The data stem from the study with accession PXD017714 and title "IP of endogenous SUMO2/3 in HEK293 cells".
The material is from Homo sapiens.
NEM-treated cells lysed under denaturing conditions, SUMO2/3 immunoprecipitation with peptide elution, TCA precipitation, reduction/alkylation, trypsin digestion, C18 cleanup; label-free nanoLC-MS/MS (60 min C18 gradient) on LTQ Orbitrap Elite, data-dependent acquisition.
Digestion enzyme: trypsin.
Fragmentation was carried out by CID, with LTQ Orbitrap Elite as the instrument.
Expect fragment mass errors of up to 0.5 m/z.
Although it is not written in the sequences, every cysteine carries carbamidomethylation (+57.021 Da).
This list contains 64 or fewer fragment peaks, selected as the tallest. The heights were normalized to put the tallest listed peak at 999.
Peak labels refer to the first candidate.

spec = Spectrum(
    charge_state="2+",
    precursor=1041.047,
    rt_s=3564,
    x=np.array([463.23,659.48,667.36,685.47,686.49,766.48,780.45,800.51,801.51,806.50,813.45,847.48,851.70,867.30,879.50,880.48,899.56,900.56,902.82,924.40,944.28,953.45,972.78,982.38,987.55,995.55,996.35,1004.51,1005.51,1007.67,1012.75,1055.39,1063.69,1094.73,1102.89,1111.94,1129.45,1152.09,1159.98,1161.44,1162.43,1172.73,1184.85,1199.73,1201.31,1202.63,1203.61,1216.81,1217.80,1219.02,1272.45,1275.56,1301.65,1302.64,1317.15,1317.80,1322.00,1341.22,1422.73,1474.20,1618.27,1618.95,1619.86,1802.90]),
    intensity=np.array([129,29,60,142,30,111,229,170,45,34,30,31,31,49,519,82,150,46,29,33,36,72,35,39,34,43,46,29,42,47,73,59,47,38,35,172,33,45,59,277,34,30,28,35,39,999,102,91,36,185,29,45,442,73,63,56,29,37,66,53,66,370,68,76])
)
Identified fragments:
- y4, 463.23
- y6 +PV, 659.48
- y7 +F, 806.50
- y11, 1202.63
- y12 +V, 1301.65
- b7, 780.45
- b8 +V, 879.50
- b10 +PS, 1063.69
- b12 +PD, 1275.56
- b13 +F, 1422.73
- b15 +PV, 1618.95
- b17 +PS, 1802.90
- b8 isotope, 880.48
- y11 isotope, 1203.61
- y12 isotope, 1302.64
- b15 isotope, 1619.86
Putative peptide: IPLDELVVPSPDFPVPSPY, 90%
PTMs: none
Formula: C100H149N19O29
Source protein: BEN domain-containing protein 3 (BEND3, Q5T5X7)
Position in protein: 701-719
Species: Homo sapiens